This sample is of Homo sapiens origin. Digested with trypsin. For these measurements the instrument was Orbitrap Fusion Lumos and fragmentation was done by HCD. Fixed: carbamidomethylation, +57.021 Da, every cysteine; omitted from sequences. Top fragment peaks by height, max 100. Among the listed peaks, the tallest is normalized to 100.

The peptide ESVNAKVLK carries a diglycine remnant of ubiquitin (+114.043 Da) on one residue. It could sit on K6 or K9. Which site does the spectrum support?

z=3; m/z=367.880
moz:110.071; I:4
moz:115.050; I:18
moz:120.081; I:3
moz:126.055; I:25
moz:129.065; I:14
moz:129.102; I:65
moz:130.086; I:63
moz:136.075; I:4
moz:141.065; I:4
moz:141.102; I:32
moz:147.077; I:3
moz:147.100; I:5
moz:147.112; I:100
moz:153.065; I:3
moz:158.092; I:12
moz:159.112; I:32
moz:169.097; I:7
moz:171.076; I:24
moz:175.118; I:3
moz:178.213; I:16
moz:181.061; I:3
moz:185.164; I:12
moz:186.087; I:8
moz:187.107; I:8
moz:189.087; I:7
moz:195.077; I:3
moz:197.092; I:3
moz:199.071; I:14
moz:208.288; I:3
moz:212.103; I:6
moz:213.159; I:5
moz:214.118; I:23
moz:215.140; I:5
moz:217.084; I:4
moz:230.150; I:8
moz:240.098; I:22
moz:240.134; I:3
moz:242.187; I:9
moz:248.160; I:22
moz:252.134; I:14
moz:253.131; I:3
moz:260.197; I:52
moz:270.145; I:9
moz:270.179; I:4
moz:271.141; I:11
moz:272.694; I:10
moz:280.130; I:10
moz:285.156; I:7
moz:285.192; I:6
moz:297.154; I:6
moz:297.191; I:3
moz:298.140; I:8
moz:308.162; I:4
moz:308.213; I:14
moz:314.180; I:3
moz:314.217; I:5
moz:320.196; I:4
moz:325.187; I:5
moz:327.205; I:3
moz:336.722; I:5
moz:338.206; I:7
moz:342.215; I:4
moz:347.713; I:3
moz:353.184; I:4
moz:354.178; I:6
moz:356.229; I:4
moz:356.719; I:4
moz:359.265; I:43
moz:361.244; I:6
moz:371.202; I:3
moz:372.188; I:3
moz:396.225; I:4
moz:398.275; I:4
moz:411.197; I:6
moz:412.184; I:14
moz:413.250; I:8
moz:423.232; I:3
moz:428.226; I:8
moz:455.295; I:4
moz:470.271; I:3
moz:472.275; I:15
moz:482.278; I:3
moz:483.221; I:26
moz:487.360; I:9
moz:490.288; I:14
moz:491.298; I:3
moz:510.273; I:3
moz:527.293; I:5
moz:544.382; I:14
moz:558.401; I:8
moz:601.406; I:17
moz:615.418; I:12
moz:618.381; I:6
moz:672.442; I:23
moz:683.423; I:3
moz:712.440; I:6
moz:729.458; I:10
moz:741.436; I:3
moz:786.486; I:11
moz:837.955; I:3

The modification is located at K6, i.e. ESVNAK(+114.04)VLK. K6, not K9, is consistent with y1 at 147.112, y2 at 260.197 and y3 at 359.265.

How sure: very strong, 99%
Fragment ions: 129.102 y1-H2O, 130.086 y1-NH3, 147.112 y1, 189.087 a2, 199.071 b2-H2O, 217.084 b2, 242.187 y2-H2O, 260.197 y2, 285.156 internal VNA, 298.140 b3-H2O, 336.722 y5²⁺, 359.265 y3, 372.188 b6²⁺, 412.184 b4-H2O, 413.250 internal AK(+114.04)V, 428.226 internal NAK(+114.04), 455.295 internal K(+114.04)VL, 483.221 b5-H2O, 527.293 internal VNAK(+114.04), 601.406 y4, 672.442 y5, 786.486 y6